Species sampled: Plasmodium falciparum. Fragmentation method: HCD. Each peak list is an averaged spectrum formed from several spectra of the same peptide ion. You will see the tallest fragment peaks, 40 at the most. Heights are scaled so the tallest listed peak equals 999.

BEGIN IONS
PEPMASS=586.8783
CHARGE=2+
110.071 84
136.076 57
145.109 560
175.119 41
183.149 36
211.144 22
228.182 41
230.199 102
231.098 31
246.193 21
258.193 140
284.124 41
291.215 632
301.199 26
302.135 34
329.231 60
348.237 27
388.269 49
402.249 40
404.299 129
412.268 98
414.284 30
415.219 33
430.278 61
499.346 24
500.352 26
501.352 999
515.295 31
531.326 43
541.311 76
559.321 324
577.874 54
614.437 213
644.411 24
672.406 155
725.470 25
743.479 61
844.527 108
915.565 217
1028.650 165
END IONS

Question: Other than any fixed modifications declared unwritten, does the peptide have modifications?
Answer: Yes. Mods: an iTRAQ 4-plex tag on the N-terminus and an iTRAQ 4-plex tag on K8.

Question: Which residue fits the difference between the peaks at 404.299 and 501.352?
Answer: Observed 97.053, residue mass 97.053, matched to proline (P).

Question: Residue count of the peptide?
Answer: It contains 8 residues.

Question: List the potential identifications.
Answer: [+144.1021]-IATELPLK[+144.1021]
P(correct): 0.99

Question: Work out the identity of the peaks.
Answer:
145.109 intact tag
183.149 int(LP-CO)
211.144 int(LP)
230.199 a1
231.098 int(TE)
258.193 b1
284.124 int(ATE-H2O)
291.215 y1
302.135 int(ATE)
329.231 b2
404.299 y2
412.268 b3-H2O
415.219 int(ATEL)
430.278 b3
501.352 y3
531.326 a4
541.311 b4-H2O
559.321 b4
577.874 precursor-H2O++
614.437 y4
644.411 a5
672.406 b5
725.470 y5-H2O
743.479 y5
844.527 y6
915.565 y7